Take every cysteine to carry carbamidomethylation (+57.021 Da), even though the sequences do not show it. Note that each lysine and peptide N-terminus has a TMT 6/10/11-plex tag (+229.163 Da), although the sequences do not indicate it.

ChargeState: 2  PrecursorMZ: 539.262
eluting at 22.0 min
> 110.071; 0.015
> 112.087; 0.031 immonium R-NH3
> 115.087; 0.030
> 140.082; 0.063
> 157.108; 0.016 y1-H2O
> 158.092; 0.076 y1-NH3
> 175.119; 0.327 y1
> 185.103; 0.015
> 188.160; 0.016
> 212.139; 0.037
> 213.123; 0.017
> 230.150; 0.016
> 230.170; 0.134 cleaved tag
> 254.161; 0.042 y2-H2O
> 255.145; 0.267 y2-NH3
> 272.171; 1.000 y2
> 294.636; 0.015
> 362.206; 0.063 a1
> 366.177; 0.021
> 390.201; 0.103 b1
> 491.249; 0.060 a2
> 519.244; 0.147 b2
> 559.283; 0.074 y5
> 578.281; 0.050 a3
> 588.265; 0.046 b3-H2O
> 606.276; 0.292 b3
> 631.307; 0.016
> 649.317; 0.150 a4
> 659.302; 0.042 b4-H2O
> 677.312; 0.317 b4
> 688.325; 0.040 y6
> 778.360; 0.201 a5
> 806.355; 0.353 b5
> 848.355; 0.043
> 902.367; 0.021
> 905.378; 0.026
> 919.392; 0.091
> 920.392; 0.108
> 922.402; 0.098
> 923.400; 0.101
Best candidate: CESAEPR
Conf.: 0.99
Runners-up: none close
PTMs: only the fixed ones; Backbone bonds with an ion: 6 of 6; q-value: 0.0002

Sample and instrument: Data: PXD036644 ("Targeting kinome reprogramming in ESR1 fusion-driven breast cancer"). Species in the dataset: Homo sapiens and Mus musculus. The digestion used trypsin. MS/MS on LTQ Orbitrap, fragmentation by HCD.